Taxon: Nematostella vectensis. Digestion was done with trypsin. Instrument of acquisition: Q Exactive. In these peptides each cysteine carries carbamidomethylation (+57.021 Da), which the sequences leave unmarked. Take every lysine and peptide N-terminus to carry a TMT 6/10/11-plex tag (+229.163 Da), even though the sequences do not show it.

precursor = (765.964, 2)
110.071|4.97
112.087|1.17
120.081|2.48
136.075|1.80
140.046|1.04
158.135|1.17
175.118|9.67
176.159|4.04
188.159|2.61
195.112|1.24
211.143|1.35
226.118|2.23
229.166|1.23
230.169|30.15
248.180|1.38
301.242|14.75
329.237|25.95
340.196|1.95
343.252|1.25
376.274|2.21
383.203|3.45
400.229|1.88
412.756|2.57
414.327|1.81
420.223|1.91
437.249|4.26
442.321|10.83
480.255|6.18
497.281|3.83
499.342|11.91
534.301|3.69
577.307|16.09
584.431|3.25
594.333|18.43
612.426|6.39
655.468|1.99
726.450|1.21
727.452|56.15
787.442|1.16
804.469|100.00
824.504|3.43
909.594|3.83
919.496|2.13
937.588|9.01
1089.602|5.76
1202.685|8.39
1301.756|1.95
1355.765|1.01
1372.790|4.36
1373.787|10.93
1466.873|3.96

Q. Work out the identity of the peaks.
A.
112.087: imm(R-NH3)
175.118: y1
195.112: internal PP
211.143: internal PL
226.118: internal PQ
230.169: whole tag
301.242: a1
329.237: b1
383.203: y3-NH3
400.229: y3
414.327: a2
420.223: internal PPPQ
442.321: b2
480.255: y4-NH3
497.281: y4
499.342: b3
577.307: y5-NH3
584.431: a4
594.333: y5
612.426: b4
727.452: b5
787.442: y7-NH3
804.469: y7
824.504: b6
909.594: a7
919.496: y8
937.588: b7
1089.602: y10
1202.685: y11

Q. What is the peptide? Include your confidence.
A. VLGIDPLPPPQR [secure]